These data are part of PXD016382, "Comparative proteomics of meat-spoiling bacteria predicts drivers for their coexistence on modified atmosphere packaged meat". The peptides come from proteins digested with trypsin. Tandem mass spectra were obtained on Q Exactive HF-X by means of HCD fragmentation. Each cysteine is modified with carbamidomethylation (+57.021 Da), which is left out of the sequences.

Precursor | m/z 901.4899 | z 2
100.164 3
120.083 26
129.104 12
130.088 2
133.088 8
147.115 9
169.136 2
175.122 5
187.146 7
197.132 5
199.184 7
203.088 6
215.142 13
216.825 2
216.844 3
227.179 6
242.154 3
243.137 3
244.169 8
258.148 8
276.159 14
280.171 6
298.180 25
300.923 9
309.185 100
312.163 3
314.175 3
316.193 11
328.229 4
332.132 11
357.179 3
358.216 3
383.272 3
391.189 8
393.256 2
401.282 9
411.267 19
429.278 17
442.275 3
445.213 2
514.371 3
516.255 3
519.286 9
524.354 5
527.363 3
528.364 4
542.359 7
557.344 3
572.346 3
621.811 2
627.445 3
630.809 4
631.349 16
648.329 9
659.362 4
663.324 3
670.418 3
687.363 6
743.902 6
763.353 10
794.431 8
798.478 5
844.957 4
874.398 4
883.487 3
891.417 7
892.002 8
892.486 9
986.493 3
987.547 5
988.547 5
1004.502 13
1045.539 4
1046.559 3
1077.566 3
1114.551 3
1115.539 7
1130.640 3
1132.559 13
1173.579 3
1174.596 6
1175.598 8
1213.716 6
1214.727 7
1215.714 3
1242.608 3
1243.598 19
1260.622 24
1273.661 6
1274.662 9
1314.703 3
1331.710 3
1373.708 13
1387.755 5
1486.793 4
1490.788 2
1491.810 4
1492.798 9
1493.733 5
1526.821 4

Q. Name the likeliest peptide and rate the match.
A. LTTLIQQLQDEKDEK
Conf.: 99%
Competing matches: none close

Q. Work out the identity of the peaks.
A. 147.115: y1+ | 276.159: y2+ | 391.189: y3+ | 519.286: y4+ | 648.329: y5+ | 763.353: y6+ | 891.417: y7+ | 1004.502: y8+ | 1132.559: y9+ | 1260.622: y10+ | 630.809: y10++ | 1373.708: y11+ | 687.363: y11++ | 1486.793: y12+ | 743.902: y12++ | 794.431: y13++ | 844.957: y14++ | 215.142: b2+ | 316.193: b3+ | 429.278: b4+ | 542.359: b5+ | 670.418: b6+ | 798.478: b7+ | 1526.821: b13+ | 129.104: y1-H2O+ | 130.088: y1-NH3+ | 258.148: y2-H2O+ | 874.398: y7-NH3+ | 986.493: y8-H2O+ | 1114.551: y9-H2O+ | 1115.539: y9-NH3+ | 1242.608: y10-H2O+ | 1243.598: y10-NH3+ | 621.811: y10-H2O++ | 197.132: b2-H2O+ | 298.180: b3-H2O+ | 411.267: b4-H2O+ | 524.354: b5-H2O+ | 187.146: a2+ | 401.282: a4+ | 514.371: a5+ | 892.486: precursor-H2O++ | 199.184: int. LI-CO | 227.179: int. LI | 242.154: int. IQ | 328.229: int. TLI | 357.179: int. LQD

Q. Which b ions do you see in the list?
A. b2, b3, b4, b5, b6, b7 and b13.

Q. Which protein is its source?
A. UPF0122 protein CKN69_10765 (CKN69_10765, A0A2R8A0L6, Carnobacterium divergens), residues 100 to 114.